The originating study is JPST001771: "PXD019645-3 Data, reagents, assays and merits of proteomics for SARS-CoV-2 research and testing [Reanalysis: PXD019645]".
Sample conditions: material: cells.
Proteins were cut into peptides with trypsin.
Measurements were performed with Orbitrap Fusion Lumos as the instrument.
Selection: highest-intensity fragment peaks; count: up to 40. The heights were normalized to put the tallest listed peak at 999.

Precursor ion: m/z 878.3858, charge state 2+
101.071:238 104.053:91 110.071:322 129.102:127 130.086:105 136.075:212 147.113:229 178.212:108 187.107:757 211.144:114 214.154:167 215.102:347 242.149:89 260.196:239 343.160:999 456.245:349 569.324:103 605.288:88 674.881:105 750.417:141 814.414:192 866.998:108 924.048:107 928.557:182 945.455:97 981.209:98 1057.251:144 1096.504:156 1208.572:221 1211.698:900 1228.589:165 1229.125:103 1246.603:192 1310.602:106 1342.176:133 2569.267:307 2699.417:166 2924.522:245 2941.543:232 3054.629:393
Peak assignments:
101.071: imm Q
104.053: imm M
129.102: y1-H2O
130.086: y1-NH3
136.075: imm Y
147.113: y1
750.417: y6-CH4SO
814.414: y6
945.455: y7
1246.603: y10-CH4SO
1310.602: y10
Call: DAMQSFMMPFYLM[Oxidation]K (0.85)
Matched intensity: 19% | Bonds covered: 4 of 13 | Order not shown by the fragments: D1-Q4, S5-M7, P9-M13